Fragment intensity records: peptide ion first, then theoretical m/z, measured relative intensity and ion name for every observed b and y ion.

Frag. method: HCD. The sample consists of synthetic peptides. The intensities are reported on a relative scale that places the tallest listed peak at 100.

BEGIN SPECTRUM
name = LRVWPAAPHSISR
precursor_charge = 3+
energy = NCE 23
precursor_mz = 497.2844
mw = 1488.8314
# Ion m/z,RA,label
175.119,3,y1
300.167,8,y5^2+
326.700,8,b5^2+
348.693,100,y6^2+
362.219,12,b6^2+
375.235,4,y3
384.212,12,y7^2+
397.737,24,b7^2+
446.264,5,b8^2+
462.267,30,y4
468.257,7,y9^2+
514.793,19,b9^2+
555.340,7,b4
558.309,5,b10^2+
599.326,16,y5
658.367,3,b12^2+
696.379,37,y6
723.430,22,b6
767.416,5,y7
794.467,58,b7
END SPECTRUM

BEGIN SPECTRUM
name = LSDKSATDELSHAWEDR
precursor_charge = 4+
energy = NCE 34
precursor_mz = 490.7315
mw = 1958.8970
# Ion m/z,RA,label
175.119,49,y1
201.123,38,b2
290.146,34,y2
407.186,41,y6^2+
419.188,21,y3
450.702,31,y7^2+
474.219,4,b9^2+
507.244,21,y8^2+
531.277,4,b5
548.925,18,y14^3+
571.765,24,y9^2+
587.268,8,y15^3+
602.314,4,b6
605.268,73,y4
616.278,53,y16^3+
629.278,35,y10^2+
676.305,100,y5
679.802,38,y11^2+
715.321,27,y12^2+
758.837,76,y13^2+
813.364,41,y6
818.389,3,b8
822.884,8,y14^2+
900.396,48,y7
947.432,4,b9
1013.480,13,y8
1142.522,6,y9
1257.549,5,y10
END SPECTRUM

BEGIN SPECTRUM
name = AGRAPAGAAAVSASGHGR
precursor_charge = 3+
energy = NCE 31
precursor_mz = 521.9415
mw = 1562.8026
# Ion m/z,RA,label
129.066,4,b2
175.119,9,y1
232.140,2,y2
257.130,4,y5^2+
292.649,5,y6^2+
326.680,31,b8^2+
336.165,20,y7^2+
362.198,71,b9^2+
369.199,4,y3
385.699,16,y8^2+
397.717,53,b10^2+
421.217,7,y9^2+
426.221,12,y4
447.251,8,b11^2+
456.736,5,y10^2+
490.767,4,b12^2+
513.253,44,y5
524.294,4,b6
581.315,8,b7
584.290,33,y6
652.353,22,b8
671.322,100,y7
723.390,30,b9
770.390,26,y8
794.427,51,b10
841.427,14,y9
893.495,4,b11
912.465,4,y10
END SPECTRUM

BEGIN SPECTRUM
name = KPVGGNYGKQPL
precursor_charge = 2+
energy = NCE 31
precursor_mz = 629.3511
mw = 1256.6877
# Ion m/z,RA,label
132.102,5,y1
226.155,7,b2
229.155,100,y2
325.223,6,b3
515.277,12,b10^2+
563.804,6,b11^2+
565.304,5,y11^2+
716.373,4,b7
773.394,15,b8
901.489,33,b9
1029.548,37,b10
END SPECTRUM

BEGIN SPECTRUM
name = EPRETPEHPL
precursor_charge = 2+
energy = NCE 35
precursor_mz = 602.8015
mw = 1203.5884
# Ion m/z,RA,label
229.155,100,y2
366.214,6,y3
488.728,14,b8^2+
538.280,24,y9^2+
613.294,6,b5
710.347,24,b6
839.389,51,b7
976.448,33,b8
END SPECTRUM

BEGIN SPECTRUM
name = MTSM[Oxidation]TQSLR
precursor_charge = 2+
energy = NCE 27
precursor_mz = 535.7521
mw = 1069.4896
# Ion m/z,RA,label
175.119,9,y1
233.095,41,b2
288.203,4,y2
320.127,3,b3
375.235,18,y3
376.192,6,y6^2+
419.708,29,y7^2+
467.163,3,b4
470.232,24,y8^2+
503.294,16,y4
604.341,43,y5
696.269,1,b6
751.377,20,y6
838.409,100,y7
896.385,1,b8
939.456,38,y8
END SPECTRUM

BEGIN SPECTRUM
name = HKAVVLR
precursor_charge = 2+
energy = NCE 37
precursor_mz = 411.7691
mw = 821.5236
# Ion m/z,RA,label
175.119,79,y1
266.161,11,b2
288.203,16,y2
387.271,8,y3
486.340,17,y4
557.377,100,y5
685.472,62,y6
END SPECTRUM

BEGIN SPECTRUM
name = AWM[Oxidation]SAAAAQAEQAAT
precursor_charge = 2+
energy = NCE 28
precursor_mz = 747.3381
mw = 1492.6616
# Ion m/z,RA,label
120.066,23,y1
191.103,39,y2
258.124,46,b2
262.140,5,y3
390.198,26,y4
405.159,46,b3
492.191,25,b4
563.228,55,b5
590.278,18,y6
634.265,100,b6
705.302,100,b7
718.337,21,y7
776.340,77,b8
789.374,15,y8
860.411,10,y9
904.398,45,b9
931.448,8,y10
975.435,45,b10
1104.478,30,b11
1232.536,11,b12
1303.574,9,b13
END SPECTRUM

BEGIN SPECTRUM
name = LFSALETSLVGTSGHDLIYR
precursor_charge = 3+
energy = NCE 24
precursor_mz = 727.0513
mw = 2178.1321
# Ion m/z,RA,label
175.119,14,y1
261.160,48,b2
348.192,11,b3
532.313,6,b5
559.783,9,y10^2+
709.375,24,y13^2+
759.899,22,y14^2+
816.436,44,y6
824.420,35,y15^2+
880.963,43,y16^2+
916.481,38,y17^2+
959.997,97,y18^2+
960.490,100,y8
1033.531,19,y19^2+
1118.559,15,y10
1217.627,8,y11
END SPECTRUM

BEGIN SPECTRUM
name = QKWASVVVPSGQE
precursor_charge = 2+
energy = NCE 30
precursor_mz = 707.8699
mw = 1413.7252
# Ion m/z,RA,label
148.060,10,y1
257.161,1,b2
276.119,4,y2
333.140,5,y3
400.227,2,b7^2+
420.173,4,y4
443.240,2,b3
514.277,3,b4
517.225,100,y5
616.294,17,y6
634.343,3,b12^2+
643.841,2,y12^2+
700.378,5,b6
799.446,9,b7
898.515,21,b8
END SPECTRUM

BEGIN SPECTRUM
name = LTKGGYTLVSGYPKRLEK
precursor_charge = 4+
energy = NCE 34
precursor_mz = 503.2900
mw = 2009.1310
# Ion m/z,RA,label
147.113,8,y1
215.139,9,b2
276.155,2,y2
337.221,1,y5^2+
343.234,1,b3
359.873,2,y9^3+
361.198,4,b7^2+
385.748,33,y6^2+
389.239,2,y3
392.896,1,y10^3+
400.255,1,b4
417.740,1,b8^2+
457.277,2,b5
467.274,9,b9^2+
467.279,9,y7^2+
495.790,19,y8^2+
539.301,100,b11^2+
539.306,100,y9^2+
545.341,4,y4
556.642,1,y15^3+
588.840,62,y10^2+
599.340,3,y16^3+
620.340,15,b6
633.023,2,y17^3+
645.382,14,y11^2+
673.436,4,y5
695.906,4,y12^2+
721.388,22,b7
770.488,49,y6
834.459,17,y15^2+
834.472,17,b8
932.520,1,b17^2+
933.540,3,b9
933.552,3,y7
990.573,6,y8
1077.594,10,b11
1077.605,10,y9
1176.674,1,y10
END SPECTRUM